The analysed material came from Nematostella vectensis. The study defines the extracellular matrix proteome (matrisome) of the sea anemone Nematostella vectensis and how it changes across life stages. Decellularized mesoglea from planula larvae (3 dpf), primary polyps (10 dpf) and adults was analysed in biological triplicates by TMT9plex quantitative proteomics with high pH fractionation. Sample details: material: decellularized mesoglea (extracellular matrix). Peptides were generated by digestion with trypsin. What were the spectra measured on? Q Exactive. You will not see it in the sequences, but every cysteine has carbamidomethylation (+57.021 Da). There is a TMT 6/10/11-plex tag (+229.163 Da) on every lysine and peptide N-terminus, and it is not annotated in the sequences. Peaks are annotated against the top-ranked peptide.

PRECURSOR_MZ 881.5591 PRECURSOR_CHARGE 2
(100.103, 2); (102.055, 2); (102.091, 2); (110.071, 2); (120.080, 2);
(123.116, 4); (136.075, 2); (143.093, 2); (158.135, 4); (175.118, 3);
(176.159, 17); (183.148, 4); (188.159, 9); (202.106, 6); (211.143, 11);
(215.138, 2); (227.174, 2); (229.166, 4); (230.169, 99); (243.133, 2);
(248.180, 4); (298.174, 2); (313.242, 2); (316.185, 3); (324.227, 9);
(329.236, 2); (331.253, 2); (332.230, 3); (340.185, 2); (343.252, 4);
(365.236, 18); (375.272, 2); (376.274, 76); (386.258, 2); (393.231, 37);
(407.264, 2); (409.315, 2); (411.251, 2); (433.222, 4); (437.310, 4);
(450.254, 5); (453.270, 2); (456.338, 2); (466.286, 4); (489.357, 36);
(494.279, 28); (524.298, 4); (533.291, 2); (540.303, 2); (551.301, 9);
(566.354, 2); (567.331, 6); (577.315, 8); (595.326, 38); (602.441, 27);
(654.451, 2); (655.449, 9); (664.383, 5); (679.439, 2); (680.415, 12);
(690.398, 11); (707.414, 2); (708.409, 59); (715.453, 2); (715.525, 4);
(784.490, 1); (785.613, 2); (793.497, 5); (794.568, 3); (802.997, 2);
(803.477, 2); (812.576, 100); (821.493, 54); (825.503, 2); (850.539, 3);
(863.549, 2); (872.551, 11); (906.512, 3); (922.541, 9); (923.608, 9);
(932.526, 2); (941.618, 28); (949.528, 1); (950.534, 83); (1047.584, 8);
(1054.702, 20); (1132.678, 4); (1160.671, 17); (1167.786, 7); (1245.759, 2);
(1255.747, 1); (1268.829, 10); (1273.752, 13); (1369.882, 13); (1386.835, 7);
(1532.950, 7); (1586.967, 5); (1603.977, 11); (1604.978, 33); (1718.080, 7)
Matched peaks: {"y1 +K": 376.274, "y2 +I": 489.357, "y3 +L": 602.441, "y4 +L": 715.525, "y5 +P": 812.576, "y6 +E": 941.618, "y7 +L": 1054.702, "y8 +L": 1167.786, "y9 +T": 1268.829, "y10 +T": 1369.882, "b1 +Y": 393.231, "b2 +T": 494.279, "b3 +T": 595.326, "b4 +L": 708.409, "b5 +L": 821.493, "b6 +E": 950.534, "b7 +P": 1047.584, "b8 +L": 1160.671, "b9 +L": 1273.752, "b10 +I": 1386.835, "y6-18": 923.608, "b3-18": 577.315, "b4-18": 690.398, "b5-18": 803.477, "b6-18": 932.526, "b9-18": 1255.747, "a1": 365.236, "a2": 466.286, "a3": 567.331, "a4": 680.415, "a5": 793.497, "a6": 922.541, "a8": 1132.678, "a9": 1245.759, "prec-18^2": 872.551, "int. PL-28": 183.148, "int. PL": 211.143, "int. TL": 215.138, "int. LL": 227.174, "int. LE": 243.133, "int. TTL-18": 298.174, "int. TTL": 316.185, "int. PLL": 324.227, "int. LEP": 340.185, "int. PLLI": 437.310, "int. LLEP": 453.270, "immonium E": 102.055, "immonium Y": 136.075, "intact tag": 230.169}
Top candidate: YTTLLEPLLIK (confidence 99%)
Elemental formula: C79[13C]8H146N14[15N]2O21; Monoisotopic mass: 1761.1058 Da; Explained intensity: 81%; Bonds covered: 10 of 10; Source protein: Phosphorylase b kinase regulatory subunit (NEMVEDRAFT_v1g191111, A7SLK1); Location: 362-372; Taxon: Nematostella vectensis; Order not fixed by the main ion series: none